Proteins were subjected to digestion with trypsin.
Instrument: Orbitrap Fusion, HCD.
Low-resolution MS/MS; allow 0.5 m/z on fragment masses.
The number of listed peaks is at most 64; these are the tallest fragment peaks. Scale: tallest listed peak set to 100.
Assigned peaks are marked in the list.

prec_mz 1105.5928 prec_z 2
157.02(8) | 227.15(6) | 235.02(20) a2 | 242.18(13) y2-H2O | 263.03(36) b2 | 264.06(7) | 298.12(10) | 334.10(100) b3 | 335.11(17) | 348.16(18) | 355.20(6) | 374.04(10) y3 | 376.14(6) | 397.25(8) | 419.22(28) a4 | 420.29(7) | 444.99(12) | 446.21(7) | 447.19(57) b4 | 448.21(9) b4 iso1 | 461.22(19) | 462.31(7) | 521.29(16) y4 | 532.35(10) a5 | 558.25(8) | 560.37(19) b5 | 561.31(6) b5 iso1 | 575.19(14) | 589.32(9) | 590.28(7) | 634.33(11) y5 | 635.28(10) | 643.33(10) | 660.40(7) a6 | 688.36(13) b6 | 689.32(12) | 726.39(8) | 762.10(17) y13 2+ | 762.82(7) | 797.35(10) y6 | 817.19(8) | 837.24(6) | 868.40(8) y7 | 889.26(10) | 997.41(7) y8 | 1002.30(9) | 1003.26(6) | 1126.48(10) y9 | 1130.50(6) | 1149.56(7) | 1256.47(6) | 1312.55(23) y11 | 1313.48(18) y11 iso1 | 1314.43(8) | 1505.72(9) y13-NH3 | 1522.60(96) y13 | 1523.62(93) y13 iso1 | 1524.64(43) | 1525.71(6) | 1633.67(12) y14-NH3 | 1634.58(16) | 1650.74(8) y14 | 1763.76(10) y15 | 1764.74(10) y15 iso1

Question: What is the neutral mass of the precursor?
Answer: 2209.171 Da, the result of (m/z minus 1.00728) times 2.

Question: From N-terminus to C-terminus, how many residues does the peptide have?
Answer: The peptide is 19 residues long.

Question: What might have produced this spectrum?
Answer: {"VYAILQPIGEEEAYIFNLK": "high"}

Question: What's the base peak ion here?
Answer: Peak at m/z 334.10, assigned b3: the first 3 residues (VYA), charge 1+.